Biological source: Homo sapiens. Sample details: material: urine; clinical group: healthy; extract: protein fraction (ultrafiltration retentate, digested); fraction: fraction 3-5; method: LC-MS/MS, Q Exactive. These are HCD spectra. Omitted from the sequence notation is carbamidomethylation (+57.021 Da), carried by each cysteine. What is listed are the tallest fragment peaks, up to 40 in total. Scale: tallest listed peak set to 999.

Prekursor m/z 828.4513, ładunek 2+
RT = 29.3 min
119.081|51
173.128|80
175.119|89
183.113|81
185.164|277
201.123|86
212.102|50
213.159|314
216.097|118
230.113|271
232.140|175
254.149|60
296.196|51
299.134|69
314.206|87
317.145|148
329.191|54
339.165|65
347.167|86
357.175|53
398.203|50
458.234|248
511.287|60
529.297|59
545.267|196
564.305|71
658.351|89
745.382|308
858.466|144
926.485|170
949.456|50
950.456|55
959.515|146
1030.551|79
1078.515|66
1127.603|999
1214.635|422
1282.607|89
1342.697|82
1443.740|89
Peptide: VLTQSPATLSLSPGER
How sure: 99%
Mods: none
Monoisotopic mass: 1654.8890 Da
Backbone bonds with an ion: 12 of 15
Measured neutral mass: 1654.888 Da
Residues the ladder does not order: V1-L2, P13-E15
Marked peaks:
119.081|51 "none"
173.128|80 "int(LS-CO)"
175.119|89 "y1"
183.113|81 "int(LS-H2O)"
185.164|277 "a2"
201.123|86 "int(LS)"
212.102|50 "int(TQ-H2O)"
213.159|314 "b2"
216.097|118 "int(QS)"
230.113|271 "int(TQ)"
232.140|175 "none"
254.149|60 "none"
296.196|51 "b3-H2O"
299.134|69 "int(TQS-H2O)"
314.206|87 "b3"
317.145|148 "int(TQS)"
329.191|54 "none"
339.165|65 "none"
347.167|86 "none"
357.175|53 "int(SPAT)"
398.203|50 "none"
458.234|248 "y4"
511.287|60 "b5-H2O"
529.297|59 "b5"
545.267|196 "y5"
564.305|71 "y11(2+)"
658.351|89 "y6"
745.382|308 "y7"
858.466|144 "y8"
926.485|170 "none"
949.456|50 "none"
950.456|55 "none"
959.515|146 "y9"
1030.551|79 "y10"
1078.515|66 "none"
1127.603|999 "y11"
1214.635|422 "y12"
1282.607|89 "none"
1342.697|82 "y13"
1443.740|89 "y14"